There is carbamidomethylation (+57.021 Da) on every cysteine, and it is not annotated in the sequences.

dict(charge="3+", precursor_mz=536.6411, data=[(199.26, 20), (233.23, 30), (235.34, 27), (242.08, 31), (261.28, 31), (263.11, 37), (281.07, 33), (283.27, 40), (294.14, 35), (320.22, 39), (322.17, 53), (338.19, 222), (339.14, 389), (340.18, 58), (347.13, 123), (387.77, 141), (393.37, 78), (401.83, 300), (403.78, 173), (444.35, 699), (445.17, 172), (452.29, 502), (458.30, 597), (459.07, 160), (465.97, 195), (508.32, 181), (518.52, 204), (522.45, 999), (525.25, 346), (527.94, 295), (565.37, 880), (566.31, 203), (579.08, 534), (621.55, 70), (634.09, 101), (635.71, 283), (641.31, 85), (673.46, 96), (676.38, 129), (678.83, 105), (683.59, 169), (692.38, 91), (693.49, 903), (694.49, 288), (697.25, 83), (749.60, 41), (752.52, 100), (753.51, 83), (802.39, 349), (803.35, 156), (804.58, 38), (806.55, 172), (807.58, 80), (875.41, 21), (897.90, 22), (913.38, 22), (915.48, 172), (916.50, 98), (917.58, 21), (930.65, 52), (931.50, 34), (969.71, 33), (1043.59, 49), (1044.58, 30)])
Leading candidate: YQHLPYIQILSTK(+4)
Estimated probability: 0.99
Chemical formula: C76H114[2H]4N18O20 | Theoretical neutral mass: 1606.9021 Da | Error: -0.4 ppm | Matched intensity: 70% | Backbone bonds with an ion: 7 of 12 | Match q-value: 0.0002 | Protein match: Inositol polyphosphate 5-phosphatase K (INPP5K, Q9BT40) | Protein positions: 104-116 | Protein's organism: Homo sapiens | Observed mass: 1606.901 Da
Peak annotations:
ion	m/z
y3	339.14
y4	452.29
y5	565.37
y5 2+	283.27
y6	693.49
y6 2+	347.13
y7	806.55
y7 2+	403.78
y8	969.71
b5 2+	320.22
b6	802.39
b6 2+	401.83
b7	915.48
b7 2+	458.30
b8	1043.59
b8 2+	522.45
b9 2+	579.08
b10 2+	635.71
b11 2+	678.83
y3-NH3	322.17
y6-NH3	676.38
y6-H2O 2+	338.19
b4-NH3	525.25
y5 isotope	566.31
y6 isotope	694.49
b6 isotope	803.35
y7 isotope	807.58
b7 isotope	916.50
b8 isotope	1044.58

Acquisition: The material is from Homo sapiens. SILAC (light/medium/heavy) GFP-Trap IP, SDS-PAGE, ten gel slices, in-gel trypsin digestion, nanoLC on LTQ Orbitrap Elite, CID in ion trap. The sample: strain: Flp-In T-REx 293; material: cells; time: 3 h induction. Enzyme used for proteolysis: trypsin. Mass spectrometer used: LTQ Orbitrap Elite. Low-resolution MS/MS; allow 0.5 m/z on fragment masses.